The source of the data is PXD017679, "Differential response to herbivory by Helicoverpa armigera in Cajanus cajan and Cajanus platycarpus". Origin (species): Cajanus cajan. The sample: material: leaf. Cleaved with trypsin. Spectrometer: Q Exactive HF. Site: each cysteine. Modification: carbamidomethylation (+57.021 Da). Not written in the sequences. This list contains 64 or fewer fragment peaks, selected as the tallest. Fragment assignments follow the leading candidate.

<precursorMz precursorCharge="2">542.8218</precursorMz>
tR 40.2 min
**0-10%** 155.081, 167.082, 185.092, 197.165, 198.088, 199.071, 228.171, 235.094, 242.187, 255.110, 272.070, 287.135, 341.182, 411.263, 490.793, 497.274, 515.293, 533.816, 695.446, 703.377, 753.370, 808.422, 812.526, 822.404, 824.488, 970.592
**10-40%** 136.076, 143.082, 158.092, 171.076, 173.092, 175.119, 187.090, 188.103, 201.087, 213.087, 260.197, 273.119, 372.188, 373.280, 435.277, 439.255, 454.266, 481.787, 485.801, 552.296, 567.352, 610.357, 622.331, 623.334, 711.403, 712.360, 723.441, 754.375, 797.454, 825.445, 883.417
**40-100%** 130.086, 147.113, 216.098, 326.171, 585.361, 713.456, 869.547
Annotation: 147.113: y1 +K, 260.197: y2 +L, 373.280: y3 +I, 585.361: y5 +PD, 713.456: y6 +K, 812.526: y7 +V, 869.547: y8 +G, 435.277: y8^2, 970.592: y9 +T, 485.801: y9^2, 216.098: b2 +NT, 273.119: b3 +G, 372.188: b4 +V, 712.360: b7 +KPD, 825.445: b8 +I, 130.086: y1-NH3, 242.187: y2-H2O, 567.352: y5-H2O, 695.446: y6-H2O, 198.088: b2-H2O, 199.071: b2-NH3, 255.110: b3-H2O, 808.422: b8-NH3, 188.103: a2, 797.454: a8, 533.816: precursor-H2O^2, 185.092: internal PD-CO, 213.087: internal PD, 228.171: internal VK, 326.171: internal PDI, 341.182: internal KPD, 439.255: internal PDIL, 454.266: internal KPDI
Candidate peptides:
  NTGVKPDILK | 99%
Modifications: none
Intensity explained: 69%
Bond coverage: 8 of 9
Protein: 2-oxoglutarate dehydrogenase, mitochondrial (KK1_027441, A0A151S7H9)
Residues: 512-521
Measured neutral mass: 1083.629 Da
Residues the ladder does not order: P6-D7